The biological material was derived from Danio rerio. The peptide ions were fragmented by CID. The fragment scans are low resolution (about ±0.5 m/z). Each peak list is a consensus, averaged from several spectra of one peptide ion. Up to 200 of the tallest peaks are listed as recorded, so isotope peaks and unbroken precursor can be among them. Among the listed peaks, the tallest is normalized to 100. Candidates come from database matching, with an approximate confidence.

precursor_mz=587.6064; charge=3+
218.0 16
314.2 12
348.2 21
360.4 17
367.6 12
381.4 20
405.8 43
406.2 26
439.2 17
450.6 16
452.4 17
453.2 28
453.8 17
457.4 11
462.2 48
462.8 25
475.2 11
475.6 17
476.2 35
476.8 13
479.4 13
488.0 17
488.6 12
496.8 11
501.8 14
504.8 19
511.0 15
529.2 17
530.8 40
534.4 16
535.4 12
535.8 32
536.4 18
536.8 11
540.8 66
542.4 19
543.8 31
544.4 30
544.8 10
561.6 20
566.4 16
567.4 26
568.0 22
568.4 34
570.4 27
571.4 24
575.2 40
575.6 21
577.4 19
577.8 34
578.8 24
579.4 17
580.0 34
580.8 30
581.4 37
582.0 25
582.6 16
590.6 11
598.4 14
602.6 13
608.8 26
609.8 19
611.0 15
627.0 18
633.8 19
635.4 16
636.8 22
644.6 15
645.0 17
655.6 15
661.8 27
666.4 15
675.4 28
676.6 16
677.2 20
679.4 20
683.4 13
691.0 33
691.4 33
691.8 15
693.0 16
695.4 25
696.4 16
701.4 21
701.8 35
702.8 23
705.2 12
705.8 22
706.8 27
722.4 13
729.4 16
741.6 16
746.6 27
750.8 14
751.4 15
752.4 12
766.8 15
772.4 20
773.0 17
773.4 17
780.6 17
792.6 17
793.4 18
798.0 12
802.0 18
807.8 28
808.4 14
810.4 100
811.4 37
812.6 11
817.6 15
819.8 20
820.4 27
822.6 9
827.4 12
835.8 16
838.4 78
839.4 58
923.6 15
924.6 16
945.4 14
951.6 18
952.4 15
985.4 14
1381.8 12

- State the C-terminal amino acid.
  It is lysine (K).

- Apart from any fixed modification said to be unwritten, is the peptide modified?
  No, none to report.

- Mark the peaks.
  {"381.4": "y(3)", "452.4": "y(4)", "566.4": "y(5)", "695.4": "y(6)", "810.4": "y(7)", "405.8": "y(7)++", "923.6": "y(8)", "462.2": "y(8)++", "543.8": "y(9)++", "645.0": "y(11)++", "701.8": "y(12)++", "766.8": "y(13)++", "675.4": "b(6)", "838.4": "b(7)", "951.6": "b(8)", "476.2": "b(8)++", "598.4": "b(10)++", "655.6": "b(11)++", "691.0": "b(12)++", "772.4": "b(13)++", "676.6": "b(6) 13C", "811.4": "y(7) 13C"}

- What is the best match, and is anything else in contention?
  LDMLDSYIDENAYAK
Confidence in the match: 99%
Alternatives: -